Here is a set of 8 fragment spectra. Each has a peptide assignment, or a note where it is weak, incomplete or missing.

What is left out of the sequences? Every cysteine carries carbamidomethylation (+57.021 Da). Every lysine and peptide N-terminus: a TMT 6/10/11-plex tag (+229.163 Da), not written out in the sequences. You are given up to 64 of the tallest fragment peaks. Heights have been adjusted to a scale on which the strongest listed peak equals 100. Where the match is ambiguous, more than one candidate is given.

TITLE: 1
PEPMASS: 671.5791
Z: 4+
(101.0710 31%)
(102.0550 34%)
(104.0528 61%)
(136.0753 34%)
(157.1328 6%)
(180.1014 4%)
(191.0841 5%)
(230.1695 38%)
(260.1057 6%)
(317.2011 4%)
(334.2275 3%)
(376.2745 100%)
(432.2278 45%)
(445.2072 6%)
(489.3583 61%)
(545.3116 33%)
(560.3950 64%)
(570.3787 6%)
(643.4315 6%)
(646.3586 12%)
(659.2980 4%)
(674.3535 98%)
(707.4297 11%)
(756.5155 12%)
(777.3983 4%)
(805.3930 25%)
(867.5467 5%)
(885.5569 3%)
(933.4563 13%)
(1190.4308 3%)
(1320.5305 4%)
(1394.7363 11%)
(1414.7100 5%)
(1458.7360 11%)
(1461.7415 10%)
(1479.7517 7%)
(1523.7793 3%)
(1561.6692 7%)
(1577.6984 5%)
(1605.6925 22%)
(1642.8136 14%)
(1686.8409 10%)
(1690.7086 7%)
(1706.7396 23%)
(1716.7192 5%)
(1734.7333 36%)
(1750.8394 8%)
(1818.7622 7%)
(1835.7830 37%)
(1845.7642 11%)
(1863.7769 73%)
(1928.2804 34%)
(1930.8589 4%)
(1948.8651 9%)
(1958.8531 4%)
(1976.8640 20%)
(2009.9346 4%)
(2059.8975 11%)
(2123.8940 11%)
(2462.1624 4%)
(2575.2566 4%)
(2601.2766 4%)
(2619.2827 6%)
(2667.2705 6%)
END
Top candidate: SDLEMQYETLQEELM(+15.99)ALK with a calcium ion in place of two protons (+37.947 Da); the site is not settled
Confidence: 90%
Fragment assignments: 376.2745 (y1); 489.3583 (y2); 560.3950 (y3); 707.4297 (y4); 1458.7360 (y10); 1750.8394 (y12); 2009.9346 (y14); 317.2011 (b1); 432.2278 (b2); 545.3116 (b3); 674.3535 (b4); 805.3930 (b5); 933.4563 (b6); 1734.7333 (b12); 1863.7769 (b13); 1976.8640 (b14); 2123.8940 (b15); 643.4315 (y4-64); 756.5155 (y5-64); 885.5569 (y6-64); 1394.7363 (y10-64); 1523.7793 (y11-64); 1686.8409 (y12-64); 1716.7192 (b12-18); 1845.7642 (b13-18); 1958.8531 (b14-18); 2059.8975 (b15-64); 646.3586 (a4); 777.3983 (a5); 1706.7396 (a12); 1835.7830 (a13); 1948.8651 (a14); 260.1057 (int. MQ); 101.0710 (immonium Q); 102.0550 (immonium E); 104.0528 (immonium M); 136.0753 (immonium Y); 230.1695 (intact tag)

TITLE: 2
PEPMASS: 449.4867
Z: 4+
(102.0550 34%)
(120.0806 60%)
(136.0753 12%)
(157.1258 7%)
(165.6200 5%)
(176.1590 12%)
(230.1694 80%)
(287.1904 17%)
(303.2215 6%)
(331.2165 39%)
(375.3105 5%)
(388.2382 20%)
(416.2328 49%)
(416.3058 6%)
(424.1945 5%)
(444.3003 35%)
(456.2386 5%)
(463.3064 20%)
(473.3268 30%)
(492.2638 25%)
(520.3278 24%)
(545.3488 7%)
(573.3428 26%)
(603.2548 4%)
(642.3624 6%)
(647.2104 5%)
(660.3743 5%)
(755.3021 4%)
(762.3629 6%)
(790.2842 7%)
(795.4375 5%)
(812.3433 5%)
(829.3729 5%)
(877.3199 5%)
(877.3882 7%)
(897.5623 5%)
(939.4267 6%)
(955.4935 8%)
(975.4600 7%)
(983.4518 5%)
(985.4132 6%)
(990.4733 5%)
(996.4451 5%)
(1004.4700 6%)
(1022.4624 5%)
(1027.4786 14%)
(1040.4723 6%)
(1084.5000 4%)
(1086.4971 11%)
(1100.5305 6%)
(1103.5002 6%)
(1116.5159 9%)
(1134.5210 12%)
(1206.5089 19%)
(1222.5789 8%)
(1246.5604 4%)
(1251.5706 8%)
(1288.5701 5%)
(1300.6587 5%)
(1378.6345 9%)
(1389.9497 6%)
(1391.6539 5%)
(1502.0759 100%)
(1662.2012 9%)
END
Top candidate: TIESTIDTFGSK, carrying a calcium ion in place of two protons (+37.947 Da) at an undetermined site
Confidence: 90%
Fragment assignments: 463.3064 (y2); 520.3278 (y3); 1222.5789 (y9); 331.2165 (b1); 444.3003 (b2); 573.3428 (b3); 660.3743 (b4); 1027.4786 (b7); 642.3624 (b4-18); 303.2215 (a1); 416.3058 (a2); 545.3488 (a3); 102.0550 (immonium E); 120.0806 (immonium F); 230.1694 (intact tag)

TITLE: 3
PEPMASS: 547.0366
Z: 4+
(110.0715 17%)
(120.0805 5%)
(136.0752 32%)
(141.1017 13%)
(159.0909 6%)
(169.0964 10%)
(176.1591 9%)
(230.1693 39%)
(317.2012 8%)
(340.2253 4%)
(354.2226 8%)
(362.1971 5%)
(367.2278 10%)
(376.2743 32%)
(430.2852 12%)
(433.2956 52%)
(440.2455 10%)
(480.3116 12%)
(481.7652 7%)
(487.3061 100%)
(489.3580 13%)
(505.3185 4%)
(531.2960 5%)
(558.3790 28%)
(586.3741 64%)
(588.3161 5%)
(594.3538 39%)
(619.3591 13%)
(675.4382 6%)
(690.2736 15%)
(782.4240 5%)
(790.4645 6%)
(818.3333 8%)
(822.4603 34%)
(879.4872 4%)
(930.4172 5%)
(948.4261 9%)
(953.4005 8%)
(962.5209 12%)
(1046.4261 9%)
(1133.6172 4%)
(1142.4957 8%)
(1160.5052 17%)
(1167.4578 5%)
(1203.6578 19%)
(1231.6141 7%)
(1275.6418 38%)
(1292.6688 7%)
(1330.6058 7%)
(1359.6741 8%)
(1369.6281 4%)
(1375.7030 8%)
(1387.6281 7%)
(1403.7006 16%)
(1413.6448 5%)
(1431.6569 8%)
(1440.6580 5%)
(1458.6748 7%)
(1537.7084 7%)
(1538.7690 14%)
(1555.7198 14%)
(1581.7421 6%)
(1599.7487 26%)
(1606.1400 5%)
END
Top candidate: SLGVPATGIPDQYADGK and a calcium ion in place of two protons (+37.947 Da), position not fixed by the fragments
Confidence: 90%
Fragment assignments: 376.2743 (y1); 433.2956 (y2); 619.3591 (y4); 782.4240 (y5); 1160.5052 (y8); 1330.6058 (y10); 1431.6569 (y11); 1599.7487 (y13); 317.2012 (b1); 430.2852 (b2); 487.3061 (b3); 586.3741 (b4); 1275.6418 (b11); 1403.7006 (b12); 531.2960 (y3-17); 1046.4261 (y7-17); 1142.4957 (y8-18); 1413.6448 (y11-18); 1581.7421 (y13-18); 558.3790 (a4); 1375.7030 (a12); 141.1017 (int. PA-28); 169.0964 (int. PA); 440.2455 (int. PATGI); 136.0752 (immonium Y); 230.1693 (intact tag)

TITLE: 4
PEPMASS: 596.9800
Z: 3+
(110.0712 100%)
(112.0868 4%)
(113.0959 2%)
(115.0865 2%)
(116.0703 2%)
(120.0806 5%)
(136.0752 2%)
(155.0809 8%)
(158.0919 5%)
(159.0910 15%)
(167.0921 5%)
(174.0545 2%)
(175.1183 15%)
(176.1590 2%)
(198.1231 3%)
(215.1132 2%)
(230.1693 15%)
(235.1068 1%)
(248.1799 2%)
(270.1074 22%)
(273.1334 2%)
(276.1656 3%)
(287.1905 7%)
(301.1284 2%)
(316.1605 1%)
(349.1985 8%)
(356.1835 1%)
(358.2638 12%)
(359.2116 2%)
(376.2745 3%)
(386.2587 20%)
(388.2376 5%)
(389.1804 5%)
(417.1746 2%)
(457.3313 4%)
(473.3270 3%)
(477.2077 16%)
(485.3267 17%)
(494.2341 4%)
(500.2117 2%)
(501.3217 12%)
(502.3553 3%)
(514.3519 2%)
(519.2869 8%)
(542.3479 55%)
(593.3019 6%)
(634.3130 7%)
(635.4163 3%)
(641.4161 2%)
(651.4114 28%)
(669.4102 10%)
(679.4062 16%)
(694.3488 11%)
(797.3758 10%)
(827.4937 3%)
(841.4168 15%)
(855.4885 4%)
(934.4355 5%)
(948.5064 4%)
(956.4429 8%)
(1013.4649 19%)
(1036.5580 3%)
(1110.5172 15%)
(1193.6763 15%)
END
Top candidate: GVVGHPGDFTVW(+31.99)TR
Confidence: 90%
Modifications: dioxidation on W12
Residues the ladder does not order: none
Fragment assignments: 175.1183 (y1); 276.1656 (y2); 494.2341 (y3); 593.3019 (y4); 694.3488 (y5); 841.4168 (y6); 956.4429 (y7); 1013.4649 (y8); 1110.5172 (y9); 287.1905 (b1); 386.2587 (b2); 485.3267 (b3); 542.3479 (b4); 679.4062 (b5); 948.5064 (b8); 158.0919 (y1-17); 477.2077 (y3-17); 358.2638 (a2); 457.3313 (a3); 514.3519 (a4); 651.4114 (a5); 155.0809 (int. PG); 270.1074 (int. PGD); 417.1746 (int. PGDF); 110.0712 (immonium H); 112.0868 (immonium R-17); 120.0806 (immonium F); 159.0910 (immonium W); 230.1693 (intact tag)

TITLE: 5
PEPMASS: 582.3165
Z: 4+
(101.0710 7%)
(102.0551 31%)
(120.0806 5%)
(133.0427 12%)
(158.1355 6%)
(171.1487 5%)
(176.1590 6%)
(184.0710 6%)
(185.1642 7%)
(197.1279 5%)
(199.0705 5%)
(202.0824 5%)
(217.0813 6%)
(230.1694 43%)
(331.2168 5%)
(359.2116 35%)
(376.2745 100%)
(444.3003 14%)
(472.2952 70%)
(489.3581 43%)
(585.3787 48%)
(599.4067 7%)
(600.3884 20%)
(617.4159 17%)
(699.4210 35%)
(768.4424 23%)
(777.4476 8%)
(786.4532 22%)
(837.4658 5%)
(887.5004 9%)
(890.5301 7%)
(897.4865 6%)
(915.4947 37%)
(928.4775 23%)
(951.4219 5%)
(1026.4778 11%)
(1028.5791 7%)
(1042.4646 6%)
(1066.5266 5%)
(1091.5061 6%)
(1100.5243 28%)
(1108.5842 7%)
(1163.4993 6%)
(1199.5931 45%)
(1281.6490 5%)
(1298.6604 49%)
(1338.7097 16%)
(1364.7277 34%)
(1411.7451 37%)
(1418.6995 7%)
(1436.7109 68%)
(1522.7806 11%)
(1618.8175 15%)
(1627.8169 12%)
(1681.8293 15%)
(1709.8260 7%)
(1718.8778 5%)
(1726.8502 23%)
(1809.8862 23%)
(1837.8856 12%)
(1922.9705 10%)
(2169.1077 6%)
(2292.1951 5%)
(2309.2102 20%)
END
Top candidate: EILNSEIVVGDLCQIK, carrying a calcium ion in place of two protons (+37.947 Da) at an undetermined site
Confidence: 90%
Fragment assignments: 376.2745 (y1); 489.3581 (y2); 617.4159 (y3); 777.4476 (y4); 890.5301 (y5); 1100.5243 (y7); 1199.5931 (y8); 1298.6604 (y9); 1411.7451 (y10); 1627.8169 (y12); 359.2116 (b1); 472.2952 (b2); 585.3787 (b3); 699.4210 (b4); 786.4532 (b5); 915.4947 (b6); 1028.5791 (b7); 1436.7109 (b11); 1709.8260 (b13); 1837.8856 (b14); 599.4067 (y3-18); 600.3884 (y3-17); 1026.4778 (y6-17); 1522.7806 (y11-18); 768.4424 (b5-18); 897.4865 (b6-18); 1418.6995 (b11-18); 331.2168 (a1); 444.3003 (a2); 887.5004 (a6); 1681.8293 (a13); 1809.8862 (a14); 184.0710 (int. NS-18); 199.0705 (int. SE-18); 202.0824 (int. NS); 217.0813 (int. SE); 101.0710 (immonium Q); 102.0551 (immonium E); 133.0427 (immonium C(cam)); 230.1694 (intact tag)

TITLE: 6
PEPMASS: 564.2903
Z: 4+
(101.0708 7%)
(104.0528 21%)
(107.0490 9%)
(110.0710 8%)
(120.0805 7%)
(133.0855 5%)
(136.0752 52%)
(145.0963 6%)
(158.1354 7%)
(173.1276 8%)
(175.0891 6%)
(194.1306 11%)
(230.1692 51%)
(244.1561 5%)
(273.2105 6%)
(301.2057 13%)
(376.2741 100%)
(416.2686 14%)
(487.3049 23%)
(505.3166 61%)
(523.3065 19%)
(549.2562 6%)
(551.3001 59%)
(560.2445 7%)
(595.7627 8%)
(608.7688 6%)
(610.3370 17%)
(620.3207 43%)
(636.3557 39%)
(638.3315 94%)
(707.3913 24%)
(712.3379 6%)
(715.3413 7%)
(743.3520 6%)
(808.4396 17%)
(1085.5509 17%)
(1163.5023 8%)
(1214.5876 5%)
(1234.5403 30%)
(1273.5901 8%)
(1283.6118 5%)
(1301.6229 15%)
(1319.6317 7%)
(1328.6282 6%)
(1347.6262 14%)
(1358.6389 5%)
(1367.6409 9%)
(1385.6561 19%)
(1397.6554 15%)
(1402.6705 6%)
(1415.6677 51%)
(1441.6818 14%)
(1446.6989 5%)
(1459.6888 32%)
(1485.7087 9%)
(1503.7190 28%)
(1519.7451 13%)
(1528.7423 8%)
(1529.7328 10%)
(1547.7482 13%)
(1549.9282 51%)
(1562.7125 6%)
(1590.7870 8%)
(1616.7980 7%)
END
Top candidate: ASYSLGTSEAIVTAMEK plus a calcium ion in place of two protons (+37.947 Da), site not determined
Confidence: 90%
Fragment assignments: 376.2741 (y1); 505.3166 (y2); 636.3557 (y3); 707.3913 (y4); 1503.7190 (y12); 1616.7980 (y13); 301.2057 (b1); 551.3001 (b3); 638.3315 (b4); 808.4396 (b6); 1163.5023 (b9); 1234.5403 (b10); 1347.6262 (b11); 1446.6989 (b12); 1547.7482 (b13); 487.3049 (y2-18); 244.1561 (y2-18^2+); 1328.6282 (y10-17); 715.3413 (y11-17^2+); 1485.7087 (y12-18); 743.3520 (y12-18^2+); 620.3207 (b4-18); 1529.7328 (b13-18); 273.2105 (a1); 523.3065 (a3); 610.3370 (a4); 1319.6317 (a11); 1519.7451 (a13); 104.0528 (immonium M); 136.0752 (immonium Y); 230.1692 (intact tag)

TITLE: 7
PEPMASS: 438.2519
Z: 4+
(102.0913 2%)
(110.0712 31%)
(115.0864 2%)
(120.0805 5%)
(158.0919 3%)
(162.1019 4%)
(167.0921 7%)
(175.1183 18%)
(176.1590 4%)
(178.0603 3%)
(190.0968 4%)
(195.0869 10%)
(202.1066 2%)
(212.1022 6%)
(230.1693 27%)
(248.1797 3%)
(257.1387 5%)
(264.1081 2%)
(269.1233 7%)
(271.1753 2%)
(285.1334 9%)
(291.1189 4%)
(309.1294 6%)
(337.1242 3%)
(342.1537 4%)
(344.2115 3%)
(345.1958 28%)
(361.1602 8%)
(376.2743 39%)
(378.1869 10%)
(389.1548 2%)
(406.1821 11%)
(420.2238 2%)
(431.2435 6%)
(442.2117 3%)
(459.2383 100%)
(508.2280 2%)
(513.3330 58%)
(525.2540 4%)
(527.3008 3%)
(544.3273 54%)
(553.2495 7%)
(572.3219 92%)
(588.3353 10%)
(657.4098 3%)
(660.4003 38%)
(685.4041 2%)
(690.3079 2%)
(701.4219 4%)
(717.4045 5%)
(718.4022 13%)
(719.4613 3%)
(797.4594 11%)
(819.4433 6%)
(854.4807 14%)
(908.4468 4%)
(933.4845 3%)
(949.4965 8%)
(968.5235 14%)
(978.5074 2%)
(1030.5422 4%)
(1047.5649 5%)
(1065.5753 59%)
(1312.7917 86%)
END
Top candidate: N(+0.98)NIIPNGHFHK
Confidence: 70%
Other possibilities: NN(+0.98)IIPNGHFHK 30%
Fragment assignments, taking the likeliest candidate: 376.2743 (y1); 513.3330 (y2); 660.4003 (y3); 797.4594 (y4); 854.4807 (y5); 968.5235 (y6); 1065.5753 (y7); 345.1958 (b1); 459.2383 (b2); 572.3219 (b3); 685.4041 (b4); 442.2117 (b2-17); 431.2435 (a2); 544.3273 (a3); 657.4098 (a4); 167.0921 (int. GH-28); 195.0869 (int. GH); 212.1022 (int. PN); 257.1387 (int. HF-28); 269.1233 (int. PNG); 285.1334 (int. HF); 309.1294 (int. NGH); 342.1537 (int. GHF); 406.1821 (int. PNGH); 553.2495 (int. PNGHF); 690.3079 (int. PNGHFH); 110.0712 (immonium H); 120.0805 (immonium F); 230.1693 (intact tag)

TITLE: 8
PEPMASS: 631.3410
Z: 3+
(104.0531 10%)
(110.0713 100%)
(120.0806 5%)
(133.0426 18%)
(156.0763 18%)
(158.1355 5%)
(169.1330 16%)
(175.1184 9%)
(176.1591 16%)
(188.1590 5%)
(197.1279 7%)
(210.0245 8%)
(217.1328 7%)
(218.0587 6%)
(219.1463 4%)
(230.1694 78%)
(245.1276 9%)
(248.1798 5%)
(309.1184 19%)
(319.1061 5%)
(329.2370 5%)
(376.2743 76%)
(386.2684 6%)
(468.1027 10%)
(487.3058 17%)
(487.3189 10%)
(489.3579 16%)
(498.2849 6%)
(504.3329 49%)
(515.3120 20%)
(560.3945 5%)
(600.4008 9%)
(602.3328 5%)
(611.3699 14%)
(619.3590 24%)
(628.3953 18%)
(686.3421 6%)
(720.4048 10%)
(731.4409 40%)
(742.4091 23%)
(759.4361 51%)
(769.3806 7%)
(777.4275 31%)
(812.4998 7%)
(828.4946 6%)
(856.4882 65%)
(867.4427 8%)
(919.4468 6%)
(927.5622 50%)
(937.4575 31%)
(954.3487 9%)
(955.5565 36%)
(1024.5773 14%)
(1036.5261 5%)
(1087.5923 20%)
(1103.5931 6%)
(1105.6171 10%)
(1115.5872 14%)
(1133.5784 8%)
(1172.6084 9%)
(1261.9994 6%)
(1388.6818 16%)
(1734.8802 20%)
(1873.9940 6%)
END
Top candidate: RELMPVCGTDQK
Confidence: 99%
Modifications: only the fixed ones
Residues the ladder does not order: none
Fragment assignments: 376.2743 (y1); 504.3329 (y2); 619.3590 (y3); 720.4048 (y4); 777.4275 (y5); 937.4575 (y6); 1036.5261 (y7); 1133.5784 (y8); 386.2684 (b1); 515.3120 (b2); 628.3953 (b3); 759.4361 (b4); 856.4882 (b5); 955.5565 (b6); 1115.5872 (b7); 1172.6084 (b8); 1388.6818 (b10); 487.3058 (y2-17); 602.3328 (y3-17); 919.4468 (y6-18); 498.2849 (b2-17); 611.3699 (b3-17); 742.4091 (b4-17); 487.3189 (a2); 600.4008 (a3); 731.4409 (a4); 828.4946 (a5); 927.5622 (a6); 1087.5923 (a7); 169.1330 (int. PV-28); 197.1279 (int. PV); 218.0587 (int. CG); 319.1061 (int. CGT); 104.0531 (immonium M); 133.0426 (immonium C(cam)); 230.1694 (intact tag)

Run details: Sample origin: Nematostella vectensis. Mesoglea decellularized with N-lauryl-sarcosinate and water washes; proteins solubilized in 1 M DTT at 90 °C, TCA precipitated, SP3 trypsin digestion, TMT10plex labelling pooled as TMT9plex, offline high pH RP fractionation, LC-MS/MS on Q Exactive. Enzyme: trypsin. The spectra were recorded on Q Exactive.